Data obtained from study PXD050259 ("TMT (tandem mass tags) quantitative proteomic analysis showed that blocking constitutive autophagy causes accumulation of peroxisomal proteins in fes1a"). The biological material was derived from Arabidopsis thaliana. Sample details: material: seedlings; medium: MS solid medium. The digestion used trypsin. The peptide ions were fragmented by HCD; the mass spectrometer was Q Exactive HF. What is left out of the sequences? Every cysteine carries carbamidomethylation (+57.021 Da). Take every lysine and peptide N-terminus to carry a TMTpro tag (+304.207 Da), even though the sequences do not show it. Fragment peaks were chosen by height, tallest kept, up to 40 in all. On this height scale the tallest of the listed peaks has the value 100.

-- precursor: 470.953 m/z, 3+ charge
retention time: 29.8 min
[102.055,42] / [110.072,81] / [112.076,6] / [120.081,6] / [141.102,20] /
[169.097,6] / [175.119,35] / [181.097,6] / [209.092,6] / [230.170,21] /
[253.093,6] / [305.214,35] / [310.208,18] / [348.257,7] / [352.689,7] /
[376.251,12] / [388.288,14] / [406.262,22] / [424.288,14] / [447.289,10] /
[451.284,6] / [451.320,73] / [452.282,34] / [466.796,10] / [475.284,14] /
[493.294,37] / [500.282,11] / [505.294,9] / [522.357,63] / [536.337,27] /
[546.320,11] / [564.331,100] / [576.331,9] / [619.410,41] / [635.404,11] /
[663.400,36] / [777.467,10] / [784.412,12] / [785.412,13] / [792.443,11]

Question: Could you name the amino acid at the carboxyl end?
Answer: Residue: lysine (K).

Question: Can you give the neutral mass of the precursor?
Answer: Computed: 1409.837 Da. Method: (m/z − 1.00728) × 3.

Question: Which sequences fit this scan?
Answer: TSAVEPAK - confident

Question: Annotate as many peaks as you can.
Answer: y1 at 451.32 | y2 at 522.36 | y3 at 619.41 | y3++ at 310.21 | b1 at 406.26 | b2 at 493.29 | b3 at 564.33 | b4 at 663.40 | b5 at 792.44 | b2-H2O at 475.28 | b3-H2O at 546.32 | a3 at 536.34 | a4 at 635.40 | int PA-CO at 141.10 | int PA at 169.10 | imm E at 102.06 | intact tag at 305.21

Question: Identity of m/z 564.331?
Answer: For m/z 564.331, the assignment is b3: the first 3 residues (TSA), charge 1+.

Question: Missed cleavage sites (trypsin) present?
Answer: Zero.

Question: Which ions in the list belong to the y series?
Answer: y1, y2 and y3.

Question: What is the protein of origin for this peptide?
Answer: Isoflavone reductase homolog P3 (At1g75280, P52577), residues 121 to 128 (not unique: other genes encoding it, 6).